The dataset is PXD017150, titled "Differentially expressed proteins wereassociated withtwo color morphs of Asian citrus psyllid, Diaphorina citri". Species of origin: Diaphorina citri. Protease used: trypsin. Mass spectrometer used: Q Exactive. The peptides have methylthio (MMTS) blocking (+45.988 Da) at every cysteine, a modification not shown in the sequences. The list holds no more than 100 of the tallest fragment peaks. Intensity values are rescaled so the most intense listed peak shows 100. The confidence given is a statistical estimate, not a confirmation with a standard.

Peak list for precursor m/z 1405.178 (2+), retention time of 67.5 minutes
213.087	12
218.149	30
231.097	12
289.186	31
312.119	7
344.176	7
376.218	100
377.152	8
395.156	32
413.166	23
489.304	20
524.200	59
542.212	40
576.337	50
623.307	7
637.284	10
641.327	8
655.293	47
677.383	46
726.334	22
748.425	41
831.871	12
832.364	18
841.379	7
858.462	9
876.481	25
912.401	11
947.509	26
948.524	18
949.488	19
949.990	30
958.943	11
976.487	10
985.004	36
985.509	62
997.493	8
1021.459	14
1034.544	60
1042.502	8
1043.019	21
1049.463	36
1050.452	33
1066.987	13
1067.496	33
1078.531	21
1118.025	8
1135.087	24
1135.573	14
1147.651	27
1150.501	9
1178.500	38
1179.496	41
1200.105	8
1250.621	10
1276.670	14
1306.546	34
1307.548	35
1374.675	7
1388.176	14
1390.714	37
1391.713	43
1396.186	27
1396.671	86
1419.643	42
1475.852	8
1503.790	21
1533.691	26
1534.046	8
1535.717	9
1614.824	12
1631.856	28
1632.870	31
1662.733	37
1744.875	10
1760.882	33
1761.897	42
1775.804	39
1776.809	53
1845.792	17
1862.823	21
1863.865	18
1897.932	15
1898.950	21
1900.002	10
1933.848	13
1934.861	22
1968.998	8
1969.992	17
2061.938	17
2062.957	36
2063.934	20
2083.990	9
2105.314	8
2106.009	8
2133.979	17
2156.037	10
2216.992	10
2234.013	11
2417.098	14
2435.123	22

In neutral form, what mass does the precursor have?
Evaluating 2 × (m/z − 1.00728) gives 2808.341 Da.

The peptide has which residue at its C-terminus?
K = lysine.

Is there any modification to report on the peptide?
Yes, record cyclisation to pyroglutamate on the N-terminus.

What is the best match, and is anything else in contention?
[Gln->pyro-Glu]-QAETELADAHEQLNELSAQATSISAAK
P(correct): 99%
Competing matches: none close

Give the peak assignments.
218.149  y2
289.186  y3
376.218  y4
489.304  y5
576.337  y6
677.383  y7
748.425  y8
876.481  y9
947.509  y10
1034.544  y11
1147.651  y12
1276.670  y13
1390.714  y14
1503.790  y15
1631.856  y16
1760.882  y17
1897.932  y18
949.488  y18^2
1968.998  y19
985.004  y19^2
2083.990  y20
1042.502  y20^2
312.119  b3
413.166  b4
542.212  b5
655.293  b6
726.334  b7
912.401  b9
1049.463  b10
1178.500  b11
1306.546  b12
1419.643  b13
1533.691  b14
1662.733  b15
831.871  b15^2
1775.804  b16
1862.823  b17
1933.848  b18
2061.938  b19
1066.987  b20^2
2234.013  b21
858.462  y9-H2O
1614.824  y16-NH3
976.487  y19-NH3^2
395.156  b4-H2O
524.200  b5-H2O
637.284  b6-H2O
1845.792  b17-NH3
958.943  b18-NH3^2
2216.992  b21-NH3
2417.098  b23-NH3
1021.459  a10
1150.501  a11
1396.186  parent-H2O^2
1396.671  parent-NH3^2
213.087  internal ET-H2O
231.097  internal ET
949.990  y18^2 isotope
985.509  y19^2 isotope
1179.496  b11 isotope
1307.548  b12 isotope
1391.713  y14 isotope
1632.870  y16 isotope
1761.897  y17 isotope
1776.809  b16 isotope
1898.950  y18 isotope
1934.861  b18 isotope
1969.992  y19 isotope
2062.957  b19 isotope

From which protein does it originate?
Myosin heavy chain, muscle-like (LOC103512418, A0A3Q0IZQ4), residues 968 to 994.

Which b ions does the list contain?
b3, b4, b5, b6, b7, b9, b10, b11, b12, b13, b14, b15, b16, b17, b18, b19, b20 and b21.

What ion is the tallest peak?
m/z 376.218, ion y4, the last 4 residues (SAAK), charge 1+.